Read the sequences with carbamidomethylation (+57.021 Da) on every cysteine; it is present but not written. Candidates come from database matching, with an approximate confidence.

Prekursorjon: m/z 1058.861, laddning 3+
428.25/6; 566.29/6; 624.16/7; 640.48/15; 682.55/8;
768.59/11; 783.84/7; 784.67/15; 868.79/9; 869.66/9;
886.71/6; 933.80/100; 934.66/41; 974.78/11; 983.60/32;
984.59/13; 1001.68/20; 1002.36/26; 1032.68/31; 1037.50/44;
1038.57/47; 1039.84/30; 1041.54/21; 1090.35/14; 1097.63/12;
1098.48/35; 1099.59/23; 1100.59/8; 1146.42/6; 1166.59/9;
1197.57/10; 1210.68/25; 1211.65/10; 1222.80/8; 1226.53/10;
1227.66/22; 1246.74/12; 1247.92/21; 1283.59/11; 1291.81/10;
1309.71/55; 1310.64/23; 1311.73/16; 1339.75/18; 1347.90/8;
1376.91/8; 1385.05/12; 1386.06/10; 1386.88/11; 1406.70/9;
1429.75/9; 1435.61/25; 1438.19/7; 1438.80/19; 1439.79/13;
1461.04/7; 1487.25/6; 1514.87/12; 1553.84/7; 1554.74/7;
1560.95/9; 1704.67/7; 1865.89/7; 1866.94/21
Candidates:
1. GDKYM(ox)ATSQVLVPSKDVLQGTEEYLVCK (prob. 99%)
PTMs: oxidation on M5
Calculated mass: 3173.5625 Da
Bonds covered: 15 of 27
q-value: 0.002
Measured neutral mass: 3173.561 Da
Peak labels: 933.80 is y_16^2, 1309.71 is b_12, 1038.57 is b_19^2, 1098.48 is y_9, 1039.84 is y_18^2, 1210.68 is b_11, 1099.59 is y_9 13C, 1310.64 is b_12 13C, 1041.54 is y_8, 1001.68 is y_26^3, 1438.80 is y_12, 1339.75 is y_11, 1439.79 is y_12 13C, 1385.05 is b_25^2, 1097.63 is b_10, 1514.87 is b_27^2, 1226.53 is y_10, 1211.65 is b_11 13C, 1406.70 is b_13, 868.79 is b_16^2, 682.55 is y_5, 1554.74 is y_13 13C, 1553.84 is y_13, 1865.89 is y_16, 1438.19 is y_25^2

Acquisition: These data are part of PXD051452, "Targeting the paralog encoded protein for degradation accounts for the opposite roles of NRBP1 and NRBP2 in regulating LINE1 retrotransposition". The sample was sourced from Homo sapiens. Sample details: strain: MCF-7; material: cells; extract: immunoprecipitate, in-gel trypsin digest. The digesting enzyme was trypsin. Fragment tolerance: 0.5 m/z.